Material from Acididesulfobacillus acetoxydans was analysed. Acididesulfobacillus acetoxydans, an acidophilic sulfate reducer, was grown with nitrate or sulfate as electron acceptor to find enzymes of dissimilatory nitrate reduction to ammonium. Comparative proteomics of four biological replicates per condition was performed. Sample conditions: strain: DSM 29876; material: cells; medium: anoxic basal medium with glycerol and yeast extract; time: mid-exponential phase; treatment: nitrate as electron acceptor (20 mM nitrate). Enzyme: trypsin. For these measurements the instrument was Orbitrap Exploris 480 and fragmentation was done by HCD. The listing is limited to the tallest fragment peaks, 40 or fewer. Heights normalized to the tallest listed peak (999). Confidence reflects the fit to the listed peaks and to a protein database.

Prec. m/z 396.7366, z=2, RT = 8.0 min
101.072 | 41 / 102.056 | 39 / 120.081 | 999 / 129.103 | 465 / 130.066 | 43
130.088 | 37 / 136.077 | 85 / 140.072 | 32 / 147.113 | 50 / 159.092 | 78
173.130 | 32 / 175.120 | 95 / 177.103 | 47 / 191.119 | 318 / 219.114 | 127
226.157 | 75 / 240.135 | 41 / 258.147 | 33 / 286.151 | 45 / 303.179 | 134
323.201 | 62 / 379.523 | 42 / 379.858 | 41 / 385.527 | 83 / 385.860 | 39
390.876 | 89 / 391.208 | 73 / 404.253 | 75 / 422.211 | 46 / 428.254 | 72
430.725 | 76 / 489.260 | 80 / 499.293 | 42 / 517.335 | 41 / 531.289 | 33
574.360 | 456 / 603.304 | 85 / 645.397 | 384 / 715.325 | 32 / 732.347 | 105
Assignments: 147.113 is y1; 404.253 is y3; 517.335 is y4; 574.360 is y5; 645.397 is y6; 323.201 is y6++; 219.114 is b2; 129.103 is y1-H2O; 130.088 is y1-NH3; 258.147 is y2-H2O; 191.119 is a2; 428.254 is internal-GLKE; 102.056 is immonium E; 120.081 is immonium F
Candidates, best first:
1. FAGLKEK (98%)
Modified residues: none; Precursor mass error: +5.7 ppm; Explained intensity: 66%; From protein: Uroporphyrinogen decarboxylase (DEACI_1350, A0A8S0WFG3); Residues: 137-143; Taxon: Acididesulfobacillus acetoxydans; Measured neutral mass: 791.459 Da